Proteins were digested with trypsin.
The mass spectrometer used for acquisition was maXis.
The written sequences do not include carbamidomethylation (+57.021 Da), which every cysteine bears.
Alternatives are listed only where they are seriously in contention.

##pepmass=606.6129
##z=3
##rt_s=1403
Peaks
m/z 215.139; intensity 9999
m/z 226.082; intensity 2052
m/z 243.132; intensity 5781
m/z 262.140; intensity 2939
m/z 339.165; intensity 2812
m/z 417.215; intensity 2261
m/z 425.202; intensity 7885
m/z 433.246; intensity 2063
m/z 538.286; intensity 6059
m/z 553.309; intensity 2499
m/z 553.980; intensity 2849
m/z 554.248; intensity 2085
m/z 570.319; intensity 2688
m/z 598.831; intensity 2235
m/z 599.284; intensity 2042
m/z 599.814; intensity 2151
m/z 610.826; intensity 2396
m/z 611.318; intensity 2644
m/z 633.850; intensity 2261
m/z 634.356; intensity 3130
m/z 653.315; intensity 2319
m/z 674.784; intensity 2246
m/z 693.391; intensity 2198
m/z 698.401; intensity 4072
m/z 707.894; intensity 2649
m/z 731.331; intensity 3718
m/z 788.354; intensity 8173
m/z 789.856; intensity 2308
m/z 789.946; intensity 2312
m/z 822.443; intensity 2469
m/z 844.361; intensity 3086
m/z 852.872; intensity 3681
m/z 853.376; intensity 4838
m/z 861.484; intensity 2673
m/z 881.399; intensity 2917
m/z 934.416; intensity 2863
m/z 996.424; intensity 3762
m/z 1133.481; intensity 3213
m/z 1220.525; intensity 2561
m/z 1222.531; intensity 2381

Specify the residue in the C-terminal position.
The residue is lysine (K).

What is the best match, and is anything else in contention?
1. IENLQSHDNNDIYDK | 99%

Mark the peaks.
a(2) (215.139) | b(2) (243.132) | y(2) (262.140) | b(3)-H2O (339.165) | y(3) (425.202) | y(4) (538.286) | y(5) (653.315) | y(11)^2 (674.784) | y(12)^2 (731.331) | y(13)^2 (788.354) | y(14)-NH3^2 (844.361) | y(14)^2 (852.872) | y(14)^2 isotope (853.376) | y(7) (881.399) | y(8) (996.424) | y(9) (1133.481) | y(10) (1220.525)

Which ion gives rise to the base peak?
That peak, m/z 215.139, is a(2): the first 2 residues (IE), charge 1+, minus CO.